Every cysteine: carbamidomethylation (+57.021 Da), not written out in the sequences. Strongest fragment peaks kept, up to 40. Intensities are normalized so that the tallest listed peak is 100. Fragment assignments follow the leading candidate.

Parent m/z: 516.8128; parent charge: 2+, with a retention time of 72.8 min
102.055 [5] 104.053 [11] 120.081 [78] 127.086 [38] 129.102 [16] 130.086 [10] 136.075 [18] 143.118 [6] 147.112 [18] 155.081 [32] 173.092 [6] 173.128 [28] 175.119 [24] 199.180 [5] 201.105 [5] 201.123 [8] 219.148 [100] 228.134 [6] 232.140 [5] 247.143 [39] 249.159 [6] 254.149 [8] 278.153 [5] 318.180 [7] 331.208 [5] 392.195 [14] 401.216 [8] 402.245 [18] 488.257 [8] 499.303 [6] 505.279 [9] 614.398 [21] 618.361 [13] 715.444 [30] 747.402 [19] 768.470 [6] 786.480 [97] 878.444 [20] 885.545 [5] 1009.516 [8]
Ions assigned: a2 219.15; y8 786.48; Imm-F 120.08; b2 247.14; int AT-H2O 155.08; y7 715.44; int TV-CO 173.13; y1 175.12; y6 614.40; y4 402.25; int TV 201.12; b4-H2O 401.22; b3 318.18; int AVG 228.13; y8-H2O 768.47; int AT 173.09; y2 232.14; y9 885.55; y3 331.21
Likeliest peptide: FVATVLAVGR
Conf.: secure
Error: -1.7 ppm
Bonds covered: 8 of 9
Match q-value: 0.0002
Residues whose order the peaks leave open: V5-L6

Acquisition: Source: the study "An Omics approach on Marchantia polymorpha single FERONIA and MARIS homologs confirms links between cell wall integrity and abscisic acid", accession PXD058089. Species of origin: Marchantia polymorpha. Protease for the digest: trypsin. Peptides were fragmented with HCD and the spectra were recorded on Q Exactive Plus.